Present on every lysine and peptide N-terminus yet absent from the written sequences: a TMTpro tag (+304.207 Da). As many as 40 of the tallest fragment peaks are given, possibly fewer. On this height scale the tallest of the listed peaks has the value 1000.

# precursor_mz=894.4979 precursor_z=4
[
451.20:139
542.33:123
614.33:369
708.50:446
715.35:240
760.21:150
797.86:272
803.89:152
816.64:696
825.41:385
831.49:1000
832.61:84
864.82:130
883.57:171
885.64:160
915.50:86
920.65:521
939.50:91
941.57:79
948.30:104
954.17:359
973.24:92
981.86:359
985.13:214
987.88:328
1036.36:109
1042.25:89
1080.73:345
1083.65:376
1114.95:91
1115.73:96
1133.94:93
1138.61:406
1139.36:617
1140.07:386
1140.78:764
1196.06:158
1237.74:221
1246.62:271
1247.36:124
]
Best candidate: TFTVTEKPEVIDASELTPAVTTYK, carrying a sodium ion in place of a proton (+21.982 Da) at an undetermined site
Match probability: 0.90
Species: Streptococcus sp. | Precursor neutral mass: 3573.962 Da
Peak identities: y1 (451.20); y7^2+ (542.33); y2 (614.33); b7^2+ (708.50); y3 (715.35); y4 (816.64); y18^3+ (864.82); y5 (915.50); y20^3+ (941.57); y17^2+ (1080.73); y7 (1083.65); b15^2+ (1139.36); b16^2+ (1196.06); b17-H2O^2+ (1237.74); b17^2+ (1246.62)

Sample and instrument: Material from Mus musculus was analysed. Cell lysates immunoprecipitated with anti-RNAPII (8WG16) or IgG, on-bead trypsin/LysC digestion, TMTpro labelling, pooled, high-pH reversed-phase fractionation into 4 fractions plus unfractionated; nanoAcquity LC on Orbitrap Fusion Lumos. Conditions of this sample: strain: E14 embryonic stem cells, DPY30-mAID; material: cells; extract: immunoprecipitate; mixed conditions: vehicle (DMSO) 0 h and auxin 8 h; anti-RNA polymerase II and IgG control pull-downs. The peptides result from digestion with trypsin. Precursors were fragmented using CID; instrument: Orbitrap Fusion Lumos. The fragment scans are low resolution (about ±0.5 m/z).